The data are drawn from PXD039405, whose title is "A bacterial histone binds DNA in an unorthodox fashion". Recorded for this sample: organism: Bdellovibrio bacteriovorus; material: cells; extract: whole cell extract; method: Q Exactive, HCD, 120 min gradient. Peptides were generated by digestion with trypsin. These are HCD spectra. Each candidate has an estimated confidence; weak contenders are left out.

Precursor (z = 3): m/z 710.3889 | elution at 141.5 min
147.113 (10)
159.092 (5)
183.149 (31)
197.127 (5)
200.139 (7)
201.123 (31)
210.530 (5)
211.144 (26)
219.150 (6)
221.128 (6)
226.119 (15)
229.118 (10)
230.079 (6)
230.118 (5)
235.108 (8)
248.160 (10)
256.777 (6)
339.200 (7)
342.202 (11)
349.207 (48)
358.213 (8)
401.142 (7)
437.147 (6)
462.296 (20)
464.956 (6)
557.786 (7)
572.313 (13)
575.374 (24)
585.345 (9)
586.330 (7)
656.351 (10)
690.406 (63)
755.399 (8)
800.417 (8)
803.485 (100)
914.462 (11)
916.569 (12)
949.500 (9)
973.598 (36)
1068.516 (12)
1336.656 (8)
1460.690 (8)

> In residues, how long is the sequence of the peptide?
The peptide is 20 residues long.

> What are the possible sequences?
1. GAPLFVDIDNNGLLDILTTK [confident]

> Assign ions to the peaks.
y1 +K at 147.11, y2 +T at 248.16, y3 +T at 349.21, y4 +L at 462.30, y5 +I at 575.37, y6 +D at 690.41, y7 +L at 803.49, y8 +L at 916.57, y9 +G at 973.60, b3 +GAP at 226.12, b4 +L at 339.20, b6 +FV at 585.35, internal-PL-CO at 183.15, internal-DI-CO at 201.12, internal-PL at 211.14, internal-DI at 229.12, internal-DN at 230.08, internal-LLD at 342.20, internal-PLF at 358.21, internal-DNNG at 401.14

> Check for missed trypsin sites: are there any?
No site was missed.